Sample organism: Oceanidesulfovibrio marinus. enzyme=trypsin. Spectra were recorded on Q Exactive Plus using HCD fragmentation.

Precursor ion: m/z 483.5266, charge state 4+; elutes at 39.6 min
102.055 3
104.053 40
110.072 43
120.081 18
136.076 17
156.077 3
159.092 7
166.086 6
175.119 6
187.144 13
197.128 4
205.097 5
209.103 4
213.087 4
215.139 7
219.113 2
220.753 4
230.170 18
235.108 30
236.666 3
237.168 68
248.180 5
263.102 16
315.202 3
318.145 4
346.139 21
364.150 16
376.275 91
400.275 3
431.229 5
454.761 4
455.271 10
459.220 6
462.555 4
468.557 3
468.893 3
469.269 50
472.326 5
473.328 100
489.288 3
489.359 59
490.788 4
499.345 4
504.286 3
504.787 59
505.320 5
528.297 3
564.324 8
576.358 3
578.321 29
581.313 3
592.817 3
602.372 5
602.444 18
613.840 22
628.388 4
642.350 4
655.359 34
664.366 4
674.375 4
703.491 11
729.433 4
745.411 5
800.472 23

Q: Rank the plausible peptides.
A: (+229.16)-GLVETAHAFATMPK(+229.16)
Assignment confidence: very high, 99%
Alternative assignments: none

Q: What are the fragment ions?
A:
ion	m/z
E immonium	102.055
M immonium	104.053
H immonium	110.072
F immonium	120.081
int AH	209.103
int AF	219.113
cleaved tag	230.170
y2++	237.168
y1	376.275
b2	400.275
b7++	469.269
y2	473.328
b3	499.345
b8++	504.787
b9++	578.321
b10++	613.840
b4	628.388
b11-H2O++	655.359
b11++	664.366
b5	729.433
b6	800.472

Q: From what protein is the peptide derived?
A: Sirohydrochlorin cobaltochelatase (E8L03_07730, A0ABX6NDZ4), residues 133 to 146; it is shared, with other genes numbering 1.

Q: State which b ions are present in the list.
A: b2, b3, b4, b5, b6, b7, b8, b9, b10 and b11.

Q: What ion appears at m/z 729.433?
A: At m/z 729.433 the ion is b5, which denotes the first 5 residues (GLVET), charge 1+.

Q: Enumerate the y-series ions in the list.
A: y1 and y2.